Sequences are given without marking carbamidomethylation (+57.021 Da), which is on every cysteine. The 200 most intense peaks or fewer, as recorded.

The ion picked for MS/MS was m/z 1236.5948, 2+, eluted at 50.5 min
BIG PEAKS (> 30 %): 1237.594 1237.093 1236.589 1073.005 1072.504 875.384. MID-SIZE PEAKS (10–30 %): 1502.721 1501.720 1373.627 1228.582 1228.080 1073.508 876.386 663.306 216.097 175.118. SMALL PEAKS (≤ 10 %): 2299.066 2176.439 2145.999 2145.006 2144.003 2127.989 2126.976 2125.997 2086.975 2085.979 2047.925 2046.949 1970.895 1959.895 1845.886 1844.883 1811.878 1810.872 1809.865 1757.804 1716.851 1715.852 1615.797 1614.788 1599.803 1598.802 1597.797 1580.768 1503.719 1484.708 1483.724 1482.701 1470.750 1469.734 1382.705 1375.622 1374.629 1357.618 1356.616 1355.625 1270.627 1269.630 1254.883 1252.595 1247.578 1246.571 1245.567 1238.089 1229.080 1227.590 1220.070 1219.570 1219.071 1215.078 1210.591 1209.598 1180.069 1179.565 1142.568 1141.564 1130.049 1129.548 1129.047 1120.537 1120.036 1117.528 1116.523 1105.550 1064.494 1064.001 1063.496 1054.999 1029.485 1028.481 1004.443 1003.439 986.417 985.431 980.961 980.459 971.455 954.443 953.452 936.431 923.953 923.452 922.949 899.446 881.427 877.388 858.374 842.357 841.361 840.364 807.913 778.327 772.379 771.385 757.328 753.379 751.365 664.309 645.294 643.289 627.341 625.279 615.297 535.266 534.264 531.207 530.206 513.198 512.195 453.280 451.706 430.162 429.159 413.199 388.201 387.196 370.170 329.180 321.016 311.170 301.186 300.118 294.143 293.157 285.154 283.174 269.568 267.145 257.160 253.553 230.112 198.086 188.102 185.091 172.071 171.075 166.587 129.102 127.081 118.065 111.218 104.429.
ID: NTLPSDETIKQELQPDEFPDR
P(correct): 99%
Formula: C106H166N28O40
Bonds covered: 19 of 20
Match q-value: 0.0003
Protein match: Microtubule-associated protein futsch-like (LOC116298974, A0A6P8ICI1)
Assigned peaks:
mz,ion
175.118,y(1)
185.091,int. PS
188.102,a(2)
198.086,b(2)-H2O
216.097,b(2)
257.160,int. KQ
300.118,int. PSD
301.186,a(3)
311.170,b(3)-H2O
329.180,b(3)
370.170,y(3)-NH3
387.196,y(3)
388.201,y(3) isotope
413.199,int. LPSD
429.159,int. PSDE
430.162,int. PSDE isotope
530.206,int. PSDET
531.207,int. PSDET isotope
534.264,y(4)
535.266,y(4) isotope
643.289,int. PSDETI
645.294,y(5)-H2O
663.306,y(5)
664.309,y(5) isotope
751.365,y(12)^2+
757.328,b(7)
778.327,y(6)
807.913,y(13)^2+
840.364,b(8)-H2O
841.361,b(8)-H2O isotope
842.357,b(8)-H2O 2nd isotope
858.374,b(8)
875.384,y(7)
876.386,y(7) isotope
877.388,y(7) 2nd isotope
922.949,y(15)^2+
923.452,y(15)^2+ isotope
923.953,y(15)^2+ 2nd isotope
953.452,b(9)-H2O
954.443,b(9)-NH3
971.455,b(9)
980.459,y(16)^2+
980.961,y(16)^2+ isotope
985.431,y(8)-H2O
986.417,y(8)-NH3
1003.439,y(8)
1004.443,y(8) isotope
1063.496,y(18)-H2O^2+
1064.001,y(18)-NH3^2+
1064.494,y(18)-NH3^2+ isotope
1072.504,y(18)^2+
1073.005,y(18)^2+ isotope
1073.508,y(18)^2+ 2nd isotope
1116.523,y(9)
1117.528,y(9) isotope
1120.036,y(19)-H2O^2+
1120.537,y(19)-NH3^2+
1129.047,y(19)^2+
1129.548,y(19)^2+ isotope
1130.049,y(19)^2+ 2nd isotope
1179.565,y(20)^2+
1180.069,y(20)^2+ isotope
1209.598,b(11)-H2O
1210.591,b(11)-NH3
1227.590,parent-H2O^2+
1228.080,parent-NH3^2+
1228.582,parent-NH3^2+ isotope
1229.080,parent-NH3^2+ 2nd isotope
1236.589,parent^2+
1237.093,parent^2+ isotope
1237.594,parent^2+ 2nd isotope
1238.089,parent^2+ 3rd isotope
1245.567,y(10)
1246.571,y(10) isotope
1247.578,y(10) 2nd isotope
1355.625,y(11)-H2O
1373.627,y(11)
1374.629,y(11) isotope
1375.622,y(11) 2nd isotope
1469.734,b(13)
1470.750,b(13) isotope
1483.724,y(12)-H2O
1484.708,y(12)-NH3
1501.720,y(12)
1502.721,y(12) isotope
1503.719,y(12) 2nd isotope
1580.768,b(14)-NH3
1597.797,b(14)
1598.802,b(14) isotope
1599.803,b(14) 2nd isotope
1614.788,y(13)
1615.797,y(13) isotope
1715.852,y(14)
1716.851,y(14) isotope
1809.865,b(16)
1810.872,b(16) isotope
1811.878,b(16) 2nd isotope
1844.883,y(15)
1845.886,y(15) isotope
2046.949,y(17)
2085.979,b(18)
2086.975,b(18) isotope
2125.997,y(18)-H2O
2144.003,y(18)
2145.006,y(18) isotope
2145.999,y(18) 2nd isotope

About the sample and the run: Taxonomy: Actinia fragacea. Sample conditions: extract: SDT buffer protein extract, trypsin digest. Cleavage enzyme: trypsin. The mass spectrometer was Q Exactive HF.